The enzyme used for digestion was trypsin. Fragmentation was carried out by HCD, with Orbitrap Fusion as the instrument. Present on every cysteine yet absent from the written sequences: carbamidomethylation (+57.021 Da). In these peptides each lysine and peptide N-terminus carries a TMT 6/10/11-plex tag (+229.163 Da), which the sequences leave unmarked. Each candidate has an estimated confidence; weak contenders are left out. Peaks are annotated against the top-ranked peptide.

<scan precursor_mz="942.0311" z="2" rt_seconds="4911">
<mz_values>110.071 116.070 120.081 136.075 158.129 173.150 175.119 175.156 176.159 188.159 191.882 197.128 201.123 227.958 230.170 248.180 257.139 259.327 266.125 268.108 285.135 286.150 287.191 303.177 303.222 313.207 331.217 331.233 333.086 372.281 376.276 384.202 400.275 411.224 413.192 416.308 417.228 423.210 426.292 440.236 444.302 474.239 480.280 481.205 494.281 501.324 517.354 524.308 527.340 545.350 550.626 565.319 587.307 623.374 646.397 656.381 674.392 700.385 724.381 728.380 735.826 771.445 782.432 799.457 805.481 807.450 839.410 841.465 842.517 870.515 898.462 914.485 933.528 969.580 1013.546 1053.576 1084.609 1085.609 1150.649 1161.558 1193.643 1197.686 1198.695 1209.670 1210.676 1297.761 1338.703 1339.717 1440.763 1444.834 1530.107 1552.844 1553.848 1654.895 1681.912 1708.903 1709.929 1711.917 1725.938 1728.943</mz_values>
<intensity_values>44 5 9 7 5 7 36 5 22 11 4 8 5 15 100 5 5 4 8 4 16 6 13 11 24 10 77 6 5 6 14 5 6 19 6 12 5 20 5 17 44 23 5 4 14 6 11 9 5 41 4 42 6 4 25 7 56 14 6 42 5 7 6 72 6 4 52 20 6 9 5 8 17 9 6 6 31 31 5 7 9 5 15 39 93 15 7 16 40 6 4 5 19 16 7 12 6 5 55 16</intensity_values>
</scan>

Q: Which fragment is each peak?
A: [(110.071, "immonium H"), (120.081, "immonium F"), (175.119, "y1+"), (230.170, "cleaved tag"), (286.150, "y2-NH3+"), (303.177, "y2+"), (303.222, "a1+"), (331.217, "b1+"), (384.202, "int(VFH)"), (411.224, "int(PVVD)"), (413.192, "int(FHQ)"), (416.308, "a2+"), (423.210, "y3-NH3+"), (426.292, "b2-H2O+"), (440.236, "y3+"), (444.302, "b2+"), (517.354, "a3+"), (524.308, "int(PVVDL)"), (527.340, "b3-H2O+"), (545.350, "b3+"), (587.307, "y4+"), (623.374, "int(PVVDLV)"), (646.397, "a4+"), (656.381, "b4-H2O+"), (674.392, "b4+"), (771.445, "b5+"), (782.432, "y6-NH3+"), (799.457, "y6+"), (842.517, "a6+"), (870.515, "b6+"), (914.485, "y7+"), (969.580, "b7+"), (1013.546, "y8+"), (1084.609, "b8+"), (1085.609, "b8+ iso1"), (1197.686, "b9+"), (1209.670, "y10+"), (1338.703, "y11+"), (1552.844, "y13+")]

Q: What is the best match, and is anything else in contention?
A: TLTEPVVDLVFHQR 99%

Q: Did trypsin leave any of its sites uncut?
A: No site was missed.

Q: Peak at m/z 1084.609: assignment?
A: The identity of the m/z 1084.609 peak is b8+: the first 8 residues (TLTEPVVD), charge 1+.